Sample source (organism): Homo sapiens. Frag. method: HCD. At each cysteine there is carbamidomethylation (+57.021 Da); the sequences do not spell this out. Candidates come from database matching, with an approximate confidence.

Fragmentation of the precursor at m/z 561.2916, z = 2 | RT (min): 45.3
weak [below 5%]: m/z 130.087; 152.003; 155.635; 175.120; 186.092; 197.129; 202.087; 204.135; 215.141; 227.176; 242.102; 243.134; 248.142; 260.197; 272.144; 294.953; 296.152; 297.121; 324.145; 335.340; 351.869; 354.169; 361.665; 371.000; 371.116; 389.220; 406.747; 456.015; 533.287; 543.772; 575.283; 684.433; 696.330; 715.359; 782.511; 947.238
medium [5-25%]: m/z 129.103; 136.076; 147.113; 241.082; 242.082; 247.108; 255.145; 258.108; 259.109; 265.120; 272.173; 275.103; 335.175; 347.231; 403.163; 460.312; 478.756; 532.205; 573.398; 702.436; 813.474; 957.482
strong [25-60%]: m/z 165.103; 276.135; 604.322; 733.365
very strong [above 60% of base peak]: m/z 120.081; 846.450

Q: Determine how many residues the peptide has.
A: Residue count: 9.

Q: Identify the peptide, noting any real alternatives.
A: FQIEANFPR
Estimated probability: 90%

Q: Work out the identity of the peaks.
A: 120.081 (immonium F), 175.120 (y1), 215.141 (int. IE-CO), 243.134 (int. IE), 248.142 (a2), 255.145 (y2-NH3), 259.109 (b2-NH3), 272.173 (y2), 276.135 (b2), 389.220 (b3), 478.756 (y8-H2O 2+), 533.287 (y4), 604.322 (y5), 715.359 (y6-H2O), 733.365 (y6), 846.450 (y7), 957.482 (y8-NH3)

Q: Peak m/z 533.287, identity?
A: Ion: y4. m/z: 533.287. Corresponds to the last 4 residues (NFPR), charge 1+.

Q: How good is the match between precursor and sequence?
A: The theoretical m/z is 561.2905, which gives an error of +1.9 ppm.